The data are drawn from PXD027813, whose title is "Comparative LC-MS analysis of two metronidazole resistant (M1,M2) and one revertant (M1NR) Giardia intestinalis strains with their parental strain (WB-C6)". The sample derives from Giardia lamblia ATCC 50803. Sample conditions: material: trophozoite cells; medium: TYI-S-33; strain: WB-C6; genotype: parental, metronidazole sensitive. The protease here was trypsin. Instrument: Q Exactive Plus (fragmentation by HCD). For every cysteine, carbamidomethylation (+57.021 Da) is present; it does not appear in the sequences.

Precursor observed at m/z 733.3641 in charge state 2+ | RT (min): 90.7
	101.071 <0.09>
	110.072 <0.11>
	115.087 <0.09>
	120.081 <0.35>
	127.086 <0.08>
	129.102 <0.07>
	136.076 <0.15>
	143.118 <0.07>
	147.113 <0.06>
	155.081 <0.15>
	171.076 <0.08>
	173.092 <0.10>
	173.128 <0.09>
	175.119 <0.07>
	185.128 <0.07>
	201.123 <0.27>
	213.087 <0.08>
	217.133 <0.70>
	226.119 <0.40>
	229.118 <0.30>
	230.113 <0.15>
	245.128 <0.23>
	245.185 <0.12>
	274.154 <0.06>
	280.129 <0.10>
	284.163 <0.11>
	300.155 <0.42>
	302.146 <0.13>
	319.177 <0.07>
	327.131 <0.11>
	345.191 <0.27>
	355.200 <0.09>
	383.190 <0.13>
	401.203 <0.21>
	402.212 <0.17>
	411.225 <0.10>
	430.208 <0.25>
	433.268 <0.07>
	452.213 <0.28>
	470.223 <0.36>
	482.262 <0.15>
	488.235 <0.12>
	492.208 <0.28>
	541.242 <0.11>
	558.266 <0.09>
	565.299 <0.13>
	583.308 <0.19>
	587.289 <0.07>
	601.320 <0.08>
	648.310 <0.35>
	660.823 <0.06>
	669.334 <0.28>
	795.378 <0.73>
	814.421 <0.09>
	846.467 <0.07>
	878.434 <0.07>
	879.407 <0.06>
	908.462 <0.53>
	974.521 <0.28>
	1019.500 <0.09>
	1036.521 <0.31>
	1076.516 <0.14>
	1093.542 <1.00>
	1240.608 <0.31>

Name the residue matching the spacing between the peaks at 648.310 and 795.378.
Taking the difference yields 147.068, in agreement with phenylalanine (F), residue mass 147.068.

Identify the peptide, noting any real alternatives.
AGPFGQIFRPDNF (99%)

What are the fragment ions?
  1093.542 y9
  795.378 y6
  217.133 internal-PF-CO
  908.462 y7
  226.119 b3
  120.081 immonium F
  648.310 y5
  1240.608 y10
  1036.521 y8
  492.208 y4
  669.334 y11^2
  974.521 b9
  430.208 b5
  245.128 internal-PF
  402.212 a5
  155.081 internal-GP
  1076.516 y9-NH3
  541.242 b6-NH3
  327.131 internal-PDN
  280.129 y2
  558.266 b6
  1019.500 y8-NH3
  101.071 a2
  127.086 internal-GP-CO
  213.087 internal-PD
  660.823 y11-NH3^2

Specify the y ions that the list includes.
y2, y4, y5, y6, y7, y8, y9, y10 and y11.

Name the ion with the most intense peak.
Ion: y9. m/z: 1093.542. Corresponds to the last 9 residues (GQIFRPDNF), charge 1+.

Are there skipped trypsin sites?
None were missed.